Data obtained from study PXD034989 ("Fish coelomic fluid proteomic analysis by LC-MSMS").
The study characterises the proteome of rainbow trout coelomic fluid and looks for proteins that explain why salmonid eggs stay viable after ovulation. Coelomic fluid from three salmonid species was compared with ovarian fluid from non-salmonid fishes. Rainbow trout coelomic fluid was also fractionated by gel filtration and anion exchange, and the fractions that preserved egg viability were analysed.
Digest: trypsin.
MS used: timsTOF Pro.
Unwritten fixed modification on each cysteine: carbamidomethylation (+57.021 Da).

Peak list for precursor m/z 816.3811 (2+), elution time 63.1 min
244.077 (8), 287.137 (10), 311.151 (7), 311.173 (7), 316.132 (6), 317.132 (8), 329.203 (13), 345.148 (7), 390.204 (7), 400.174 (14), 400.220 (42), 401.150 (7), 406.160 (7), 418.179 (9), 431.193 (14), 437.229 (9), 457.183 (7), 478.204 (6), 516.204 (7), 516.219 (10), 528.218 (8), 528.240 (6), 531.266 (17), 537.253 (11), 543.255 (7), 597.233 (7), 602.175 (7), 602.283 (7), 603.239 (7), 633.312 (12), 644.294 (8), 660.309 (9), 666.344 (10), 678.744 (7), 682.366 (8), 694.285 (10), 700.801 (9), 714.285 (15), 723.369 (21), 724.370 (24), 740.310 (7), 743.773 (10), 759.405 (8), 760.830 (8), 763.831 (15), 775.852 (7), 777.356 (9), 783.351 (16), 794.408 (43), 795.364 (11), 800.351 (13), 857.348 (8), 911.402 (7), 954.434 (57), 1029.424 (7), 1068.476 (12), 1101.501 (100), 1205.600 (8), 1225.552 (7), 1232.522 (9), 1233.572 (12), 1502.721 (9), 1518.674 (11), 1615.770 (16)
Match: ITNAMFCAGYLEGGK
P(correct): 0.99
Mods: only the fixed ones; Molecular formula: C71H110N18O22S2; Calculated mass: 1630.7483 Da; Precursor mass error: -0.4 ppm; Cleavages seen: 8 of 14; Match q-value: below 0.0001; Measured neutral mass: 1630.748 Da
Fragment assignments:
1101.50 y10
954.43 y9
794.41 y8
400.22 b4
723.37 y7
531.27 b5
1518.67 y14
287.14 TNA internal
666.34 y6
418.18 TNAM internal
1232.52 y11
660.31 b6-H2O
700.80 y13-NH3 2+
311.17 b3-H2O
390.20 y4
1225.55 b11-NH3